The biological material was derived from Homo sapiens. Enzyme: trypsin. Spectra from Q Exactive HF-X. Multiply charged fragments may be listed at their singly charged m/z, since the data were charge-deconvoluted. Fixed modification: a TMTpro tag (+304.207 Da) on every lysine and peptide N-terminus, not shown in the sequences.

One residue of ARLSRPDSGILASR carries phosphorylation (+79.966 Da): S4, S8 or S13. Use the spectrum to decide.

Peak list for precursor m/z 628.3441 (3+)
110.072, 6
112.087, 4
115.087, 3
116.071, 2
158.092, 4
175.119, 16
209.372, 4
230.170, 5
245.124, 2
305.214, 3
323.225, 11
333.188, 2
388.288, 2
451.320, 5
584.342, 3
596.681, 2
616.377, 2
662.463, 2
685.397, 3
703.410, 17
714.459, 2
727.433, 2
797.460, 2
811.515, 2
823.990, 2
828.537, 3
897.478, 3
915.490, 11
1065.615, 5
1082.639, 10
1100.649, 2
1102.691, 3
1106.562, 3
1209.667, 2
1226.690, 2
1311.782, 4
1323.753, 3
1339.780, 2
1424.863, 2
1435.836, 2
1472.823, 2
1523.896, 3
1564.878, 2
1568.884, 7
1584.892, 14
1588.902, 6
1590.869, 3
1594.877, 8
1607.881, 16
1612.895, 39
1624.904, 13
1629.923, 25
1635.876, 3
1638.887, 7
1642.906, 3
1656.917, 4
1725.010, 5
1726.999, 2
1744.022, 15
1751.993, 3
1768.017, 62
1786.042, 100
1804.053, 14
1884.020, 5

It is S4, and not S8, that fits y7 at 703.410 and y9 at 915.490. S4 accounts for y3 at 333.188, y7 at 703.410 and y9 at 915.490, which S13 cannot do. The site turns out to be S4: ARLS[Phospho]RPDSGILASR.

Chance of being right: 99%
What each peak is: y1 175.119; y3 333.188; y6 616.377; y7 703.410; y9 915.490; b3^2+ 323.225; y1-NH3 158.092; y2-NH3 245.124; y7-H2O 685.397; y9-H2O 897.478; b4-H3PO4 714.459; b7-H3PO4 1082.639; b9-H3PO4 1226.690; b10-H3PO4 1339.780; b12-H3PO4 1523.896; Imm-R-NH3 112.087; whole tag 305.214